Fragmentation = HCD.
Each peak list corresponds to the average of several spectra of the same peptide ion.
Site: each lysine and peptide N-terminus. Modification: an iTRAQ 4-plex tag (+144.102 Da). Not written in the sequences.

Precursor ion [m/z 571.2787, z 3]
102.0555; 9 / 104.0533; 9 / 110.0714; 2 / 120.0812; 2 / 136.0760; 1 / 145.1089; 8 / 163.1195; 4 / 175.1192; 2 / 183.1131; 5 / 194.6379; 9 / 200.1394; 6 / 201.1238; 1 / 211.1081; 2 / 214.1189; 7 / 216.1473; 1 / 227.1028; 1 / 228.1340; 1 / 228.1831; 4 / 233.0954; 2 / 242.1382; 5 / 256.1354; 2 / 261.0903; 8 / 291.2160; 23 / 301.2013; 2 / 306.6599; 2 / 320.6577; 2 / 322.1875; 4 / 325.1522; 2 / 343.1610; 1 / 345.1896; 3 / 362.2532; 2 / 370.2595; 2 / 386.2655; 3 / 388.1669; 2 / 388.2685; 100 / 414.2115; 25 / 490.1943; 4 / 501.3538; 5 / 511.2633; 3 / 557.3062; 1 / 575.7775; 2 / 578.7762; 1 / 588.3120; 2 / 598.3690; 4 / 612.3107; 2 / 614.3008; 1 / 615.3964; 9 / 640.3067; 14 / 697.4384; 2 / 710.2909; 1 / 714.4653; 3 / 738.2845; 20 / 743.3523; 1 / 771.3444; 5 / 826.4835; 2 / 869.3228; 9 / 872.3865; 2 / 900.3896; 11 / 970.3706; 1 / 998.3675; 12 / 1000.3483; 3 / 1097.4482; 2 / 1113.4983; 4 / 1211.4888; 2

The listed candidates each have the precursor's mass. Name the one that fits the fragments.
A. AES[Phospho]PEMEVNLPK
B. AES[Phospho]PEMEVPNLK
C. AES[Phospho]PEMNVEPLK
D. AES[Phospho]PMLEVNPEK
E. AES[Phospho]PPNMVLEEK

A, which is AES[Phospho]PEMEVNLPK. b and y ions matched in the spectrum: 12 for A, 9 for B, 7 for C, 3 for D and 3 for E.

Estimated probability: 99%
Peak annotations:
immonium E: 102.06
immonium M: 104.05
whole tag: 145.11
y2^2+: 194.64
int. NL-CO: 200.14
int. VN: 214.12
b1: 216.15
int. PE: 227.10
int. NL: 228.13
int. EM-CO: 233.10
int. EM: 261.09
y1: 291.22
int. EVN-H2O: 325.15
int. EVN: 343.16
b2: 345.19
y2-H2O: 370.26
y2: 388.27
b3-H3PO4: 414.21
y3: 501.35
b4-H3PO4: 511.26
y4-NH3: 598.37
y4: 615.40
b5-H3PO4: 640.31
y5-NH3: 697.44
a5: 710.29
y5: 714.47
b5: 738.28
b6-H3PO4: 771.34
y6-NH3: 826.48
b6: 869.32
b7-H3PO4: 900.39
a7: 970.37
b7: 998.37
b9-H3PO4: 1113.50
b9: 1211.49